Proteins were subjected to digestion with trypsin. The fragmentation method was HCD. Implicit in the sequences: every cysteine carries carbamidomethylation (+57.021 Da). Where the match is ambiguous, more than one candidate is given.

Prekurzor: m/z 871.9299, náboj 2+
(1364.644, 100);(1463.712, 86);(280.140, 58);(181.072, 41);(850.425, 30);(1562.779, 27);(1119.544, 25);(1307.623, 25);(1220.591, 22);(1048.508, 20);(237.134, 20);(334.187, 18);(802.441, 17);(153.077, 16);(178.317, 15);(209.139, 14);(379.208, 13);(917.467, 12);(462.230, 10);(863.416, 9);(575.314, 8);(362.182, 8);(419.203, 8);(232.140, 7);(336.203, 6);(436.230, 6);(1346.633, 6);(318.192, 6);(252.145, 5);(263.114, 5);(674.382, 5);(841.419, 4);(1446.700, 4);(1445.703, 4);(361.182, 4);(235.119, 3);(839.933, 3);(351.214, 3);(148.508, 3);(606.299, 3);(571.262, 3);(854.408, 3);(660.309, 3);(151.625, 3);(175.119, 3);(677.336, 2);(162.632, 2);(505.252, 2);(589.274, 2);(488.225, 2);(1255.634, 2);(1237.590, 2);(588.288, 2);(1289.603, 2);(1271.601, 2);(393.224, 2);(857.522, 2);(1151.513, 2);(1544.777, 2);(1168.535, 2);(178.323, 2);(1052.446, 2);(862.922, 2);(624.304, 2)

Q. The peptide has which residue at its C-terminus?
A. Arginine, R.

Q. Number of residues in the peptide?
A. Number of residues: 16.

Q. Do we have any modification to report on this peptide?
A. Affirmative: carbamylation on the N-terminus.

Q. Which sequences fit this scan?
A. (+43.01)-HVVGSTAMDQVLTEGR
Match confidence: highly likely
Alternative assignments: -

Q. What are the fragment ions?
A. 153.077 is a1; 175.119 is y1; 181.072 is b1; 232.140 is y2; 252.145 is a2; 280.140 is b2; 351.214 is a3; 361.182 is y3; 379.208 is b3; 436.230 is b4; 462.230 is y4; 505.252 is b5-18; 575.314 is y5; 606.299 is b6-18; 624.304 is b6; 674.382 is y6; 677.336 is b7-18; 802.441 is y7; 862.922 is p-18^2; 863.416 is p-17^2; 917.467 is y8; 1048.508 is y9; 1052.446 is b10-17; 1119.544 is y10; 1151.513 is b11-17; 1168.535 is b11; 1220.591 is y11; 1289.603 is y12-18; 1307.623 is y12; 1346.633 is y13-18; 1364.644 is y13; 1445.703 is y14-18; 1446.700 is y14-17; 1463.712 is y14; 1544.777 is y15-18; 1562.779 is y15

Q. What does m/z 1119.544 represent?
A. Identity of m/z 1119.544: y10 - the last 10 residues (AMDQVLTEGR), charge 1+.

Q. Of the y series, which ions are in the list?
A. y1, y2, y3, y4, y5, y6, y7, y8, y9, y10, y11, y12, y13, y14 and y15.